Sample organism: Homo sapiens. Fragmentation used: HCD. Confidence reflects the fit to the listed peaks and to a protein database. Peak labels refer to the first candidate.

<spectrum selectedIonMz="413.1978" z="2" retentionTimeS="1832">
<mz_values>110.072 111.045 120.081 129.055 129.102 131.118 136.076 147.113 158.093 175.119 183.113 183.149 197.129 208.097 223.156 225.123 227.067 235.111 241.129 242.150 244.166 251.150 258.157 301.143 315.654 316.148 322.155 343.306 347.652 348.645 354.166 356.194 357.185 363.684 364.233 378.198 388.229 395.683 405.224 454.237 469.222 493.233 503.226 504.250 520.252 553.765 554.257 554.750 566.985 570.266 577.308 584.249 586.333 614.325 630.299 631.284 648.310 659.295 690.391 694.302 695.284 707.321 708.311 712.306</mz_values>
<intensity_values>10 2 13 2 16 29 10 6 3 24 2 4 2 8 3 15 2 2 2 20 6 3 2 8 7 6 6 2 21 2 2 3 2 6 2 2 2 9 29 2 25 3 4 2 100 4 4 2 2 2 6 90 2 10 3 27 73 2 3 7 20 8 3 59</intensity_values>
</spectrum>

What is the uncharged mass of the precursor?
The expression (m/z − 1.00728) × 2 evaluates to 824.381 Da.

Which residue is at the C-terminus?
Arginine, symbol R.

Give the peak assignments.
175.12 (y1), 322.16 (y2), 469.22 (y3), 584.25 (y4), 712.31 (y5), 242.15 (b2), 504.25 (b4), 158.09 (y1-NH3), 258.16 (y2-CH4SO), 405.22 (y3-CH4SO), 520.25 (y4-CH4SO), 648.31 (y5-CH4SO), 694.30 (y5-H2O), 695.28 (y5-NH3), 347.65 (y5-H2O 2+), 225.12 (b2-NH3), 120.08 (imm. F)

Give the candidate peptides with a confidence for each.
IQDFM[Oxidation]R
Chance of being right: 0.98
Alternatives: none close